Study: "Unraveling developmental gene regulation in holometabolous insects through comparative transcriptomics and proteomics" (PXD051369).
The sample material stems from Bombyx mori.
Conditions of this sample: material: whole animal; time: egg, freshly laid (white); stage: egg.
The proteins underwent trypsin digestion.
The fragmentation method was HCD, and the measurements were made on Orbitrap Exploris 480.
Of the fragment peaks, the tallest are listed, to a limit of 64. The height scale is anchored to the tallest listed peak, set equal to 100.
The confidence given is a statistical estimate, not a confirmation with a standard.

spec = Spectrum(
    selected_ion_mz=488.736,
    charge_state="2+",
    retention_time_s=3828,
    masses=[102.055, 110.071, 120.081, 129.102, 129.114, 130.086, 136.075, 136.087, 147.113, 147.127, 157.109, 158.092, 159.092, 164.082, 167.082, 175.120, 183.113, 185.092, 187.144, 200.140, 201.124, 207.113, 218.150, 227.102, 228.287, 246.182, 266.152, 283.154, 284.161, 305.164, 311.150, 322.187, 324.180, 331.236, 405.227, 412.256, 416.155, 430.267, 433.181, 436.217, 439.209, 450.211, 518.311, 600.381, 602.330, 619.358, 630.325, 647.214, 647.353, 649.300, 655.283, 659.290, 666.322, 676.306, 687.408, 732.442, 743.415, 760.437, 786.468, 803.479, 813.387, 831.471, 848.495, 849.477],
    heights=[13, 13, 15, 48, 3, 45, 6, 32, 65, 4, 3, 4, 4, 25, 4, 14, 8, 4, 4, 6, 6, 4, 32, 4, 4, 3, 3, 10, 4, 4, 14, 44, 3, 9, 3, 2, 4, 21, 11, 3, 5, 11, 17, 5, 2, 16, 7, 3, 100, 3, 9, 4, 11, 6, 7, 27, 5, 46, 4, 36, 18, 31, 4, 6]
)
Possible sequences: {"[Delta:H(2)C(2)]-HFQTDFR": "80%"}
Observed mass: 975.457 Da
Annotation: 322.187 y2, 136.087 a1, 164.082 b1, 813.387 y6, 120.081 F immonium, 311.150 b2, 175.120 y1, 110.071 H immonium, 666.322 y5, 283.154 a2, 655.283 b5, 439.209 b3, 305.164 y2-NH3, 158.092 y1-NH3, 157.109 y1-H2O, 649.300 y5-NH3, 129.114 R immonium